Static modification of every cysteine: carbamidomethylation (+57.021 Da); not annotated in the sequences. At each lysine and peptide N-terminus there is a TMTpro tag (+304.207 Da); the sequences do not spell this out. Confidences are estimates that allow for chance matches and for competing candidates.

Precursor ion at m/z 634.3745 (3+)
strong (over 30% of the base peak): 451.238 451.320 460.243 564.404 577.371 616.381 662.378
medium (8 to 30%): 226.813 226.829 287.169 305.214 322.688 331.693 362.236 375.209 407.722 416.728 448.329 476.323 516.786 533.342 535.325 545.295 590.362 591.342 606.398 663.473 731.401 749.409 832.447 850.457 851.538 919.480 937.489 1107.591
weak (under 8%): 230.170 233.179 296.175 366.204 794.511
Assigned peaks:
y1 +K 451.320
y2 +L 564.404
y3 +V 663.473
y4 +M 794.511
y5 +G 851.538
b3 +NAT 591.342
b4 +A 662.378
b5 +S 749.409
b6 +T 850.457
b7 +S 937.489
b9 +LG 1107.591
b5-H2O 731.401
b6-H2O 832.447
b7-H2O 919.480
intact tag 305.214
Proposed peptide: NATASTSLGMVLK
Estimated confidence: very strong
Runners-up: nothing close
Elemental formula: C70[13C]14H147N17[15N]4O25S; Intensity explained: 47%; Bond coverage: 10 of 12; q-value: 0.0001; Protein: VWFA domain-containing protein (Bd0625, Q6MQ58); Position in protein: 151-163; Organism: Bdellovibrio bacteriovorus; Neutral mass: 1900.102 Da

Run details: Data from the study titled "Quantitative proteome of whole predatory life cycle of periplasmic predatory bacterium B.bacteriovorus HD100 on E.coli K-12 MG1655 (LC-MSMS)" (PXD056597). Sampled organism(s): Bdellovibrio bacteriovorus HD100. The proteins were cleaved with trypsin. Instrument for these spectra: Orbitrap Fusion Lumos.